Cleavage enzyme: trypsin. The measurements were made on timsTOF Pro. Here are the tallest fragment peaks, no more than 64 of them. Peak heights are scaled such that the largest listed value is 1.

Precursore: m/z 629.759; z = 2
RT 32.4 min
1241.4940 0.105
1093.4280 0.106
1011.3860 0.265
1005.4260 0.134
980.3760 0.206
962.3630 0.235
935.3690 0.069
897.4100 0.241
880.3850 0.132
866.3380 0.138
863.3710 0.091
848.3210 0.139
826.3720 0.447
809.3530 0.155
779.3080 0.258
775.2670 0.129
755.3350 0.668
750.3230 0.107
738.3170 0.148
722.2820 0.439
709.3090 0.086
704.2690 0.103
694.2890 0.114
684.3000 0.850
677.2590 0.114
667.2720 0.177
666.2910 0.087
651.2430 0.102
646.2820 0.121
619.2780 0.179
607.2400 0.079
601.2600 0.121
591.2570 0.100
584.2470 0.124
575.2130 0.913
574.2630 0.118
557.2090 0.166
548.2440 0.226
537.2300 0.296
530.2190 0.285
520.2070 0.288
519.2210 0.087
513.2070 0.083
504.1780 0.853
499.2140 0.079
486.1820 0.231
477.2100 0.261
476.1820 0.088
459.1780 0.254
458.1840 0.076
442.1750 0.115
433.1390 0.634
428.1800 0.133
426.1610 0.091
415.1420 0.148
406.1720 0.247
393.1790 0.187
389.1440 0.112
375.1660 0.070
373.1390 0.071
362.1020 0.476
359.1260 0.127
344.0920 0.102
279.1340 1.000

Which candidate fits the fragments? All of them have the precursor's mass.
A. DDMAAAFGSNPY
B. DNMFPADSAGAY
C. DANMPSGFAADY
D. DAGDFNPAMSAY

A (DDMAAAFGSNPY). How many b and y ions does each candidate match? 15 for A, 0 for B, 0 for C and 1 for D.

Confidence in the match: very strong, 99%
Fragment annotation: 279.1340 (y2), 393.1790 (y3), 537.2300 (y5), 684.3000 (y6), 755.3350 (y7), 826.3720 (y8), 897.4100 (y9), 362.1020 (b3), 433.1390 (b4), 504.1780 (b5), 575.2130 (b6), 722.2820 (b7), 779.3080 (b8), 866.3380 (b9), 980.3760 (b10), 375.1660 (y3-H2O), 519.2210 (y5-H2O), 520.2070 (y5-NH3), 666.2910 (y6-H2O), 667.2720 (y6-NH3), 738.3170 (y7-NH3), 809.3530 (y8-NH3), 880.3850 (y9-NH3), 344.0920 (b3-H2O), 704.2690 (b7-H2O), 848.3210 (b9-H2O), 962.3630 (b10-H2O), 476.1820 (a5), 694.2890 (a7), 406.1720 (internal-FGSN)